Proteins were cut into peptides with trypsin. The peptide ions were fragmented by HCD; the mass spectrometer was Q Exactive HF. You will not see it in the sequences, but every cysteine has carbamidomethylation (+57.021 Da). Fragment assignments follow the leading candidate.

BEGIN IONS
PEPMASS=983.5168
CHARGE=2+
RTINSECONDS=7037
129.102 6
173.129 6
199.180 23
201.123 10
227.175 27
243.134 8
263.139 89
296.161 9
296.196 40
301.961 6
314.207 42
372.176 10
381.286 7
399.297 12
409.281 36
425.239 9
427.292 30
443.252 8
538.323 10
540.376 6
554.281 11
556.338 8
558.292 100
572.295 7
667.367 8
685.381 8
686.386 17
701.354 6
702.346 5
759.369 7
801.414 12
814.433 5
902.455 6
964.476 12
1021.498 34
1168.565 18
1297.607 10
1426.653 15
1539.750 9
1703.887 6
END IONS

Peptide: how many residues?
17 residues long.

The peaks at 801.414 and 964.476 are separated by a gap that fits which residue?
Observed difference: 163.062. Matching residue: tyrosine (Y). Residue mass: 163.063.

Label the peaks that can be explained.
173.129 -> int. IS-CO, 199.180 -> a_2, 201.123 -> int. IS, 227.175 -> b_2, 243.134 -> int. IE, 263.139 -> y_2, 296.161 -> int. PPT, 296.196 -> b_3-H2O, 314.207 -> b_3, 372.176 -> int. IEE, 399.297 -> a_4, 409.281 -> b_4-H2O, 427.292 -> b_4, 443.252 -> int. SIIE, 540.376 -> b_5, 558.292 -> y_5, 686.386 -> y_6, 801.414 -> y_7, 964.476 -> y_8, 1021.498 -> y_9, 1168.565 -> y_10, 1297.607 -> y_11, 1426.653 -> y_12, 1703.887 -> b_15

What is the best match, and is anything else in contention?
IISIIEEFGYDKPPTPF 99%

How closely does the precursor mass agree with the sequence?
The m/z should be 983.5140 in theory, so the error is +2.8 ppm.

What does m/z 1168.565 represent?
It is y_10 at m/z 1168.565: the last 10 residues (FGYDKPPTPF), charge 1+.

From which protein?
Fatty acid amide hydrolase (FAAH, Q7XJJ7), residues 152 to 168; the same sequence is also encoded elsewhere (other genes: 3).

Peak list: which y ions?
y2, y5, y6, y7, y8, y9, y10, y11 and y12.